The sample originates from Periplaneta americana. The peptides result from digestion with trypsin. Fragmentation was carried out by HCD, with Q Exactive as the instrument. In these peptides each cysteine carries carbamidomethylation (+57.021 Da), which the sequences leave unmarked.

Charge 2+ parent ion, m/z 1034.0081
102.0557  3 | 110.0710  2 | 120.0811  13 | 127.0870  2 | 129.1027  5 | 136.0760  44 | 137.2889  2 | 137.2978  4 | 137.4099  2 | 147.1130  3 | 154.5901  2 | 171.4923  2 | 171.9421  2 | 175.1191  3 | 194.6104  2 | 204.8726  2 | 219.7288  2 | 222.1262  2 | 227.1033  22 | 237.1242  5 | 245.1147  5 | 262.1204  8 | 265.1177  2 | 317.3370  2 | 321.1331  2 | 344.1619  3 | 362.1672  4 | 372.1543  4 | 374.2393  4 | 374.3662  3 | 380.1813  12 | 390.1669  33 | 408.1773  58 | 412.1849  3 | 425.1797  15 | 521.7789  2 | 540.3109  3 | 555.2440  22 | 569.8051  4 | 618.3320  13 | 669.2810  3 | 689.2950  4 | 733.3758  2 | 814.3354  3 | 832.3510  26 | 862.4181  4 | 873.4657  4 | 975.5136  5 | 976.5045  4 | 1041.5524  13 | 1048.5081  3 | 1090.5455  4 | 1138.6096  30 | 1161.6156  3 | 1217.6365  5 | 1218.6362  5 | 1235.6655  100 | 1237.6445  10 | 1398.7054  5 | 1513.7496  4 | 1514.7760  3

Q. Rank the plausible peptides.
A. [+42.0106]-TTYFNYPPPALQEELNK
Assignment confidence: 99%

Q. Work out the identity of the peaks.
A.
ion	m/z
y11+	1235.67
b3+	408.18
immonium Y	136.08
b3-H2O+	390.17
y10+	1138.61
b6+	832.35
b4+	555.24
b2-H2O+	227.10
int(YFN)	425.18
y9+	1041.55
y11++	618.33
immonium F	120.08
a3+	380.18
int(FN)	262.12
b2+	245.11
y11-NH3+	1218.64
y1-H2O+	129.10
y11-H2O+	1217.64
y12+	1398.71
int(TY-CO)	237.12
y7+	873.47
y3+	374.24
y10++	569.81
y1+	147.11
int(TYF)	412.18
immonium E	102.06
b5+	669.28
b6-H2O+	814.34
int(TY)	265.12

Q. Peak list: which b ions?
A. b2, b3, b4, b5 and b6.

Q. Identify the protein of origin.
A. Fructose-bisphosphate aldolase (A0A2P0XIZ4), residues 2 to 18 (other genes whose proteins hold it: 1).

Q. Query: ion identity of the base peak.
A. At m/z 1235.6655: y11+, corresponding to the last 11 residues (PPPALQEELNK), charge 1+.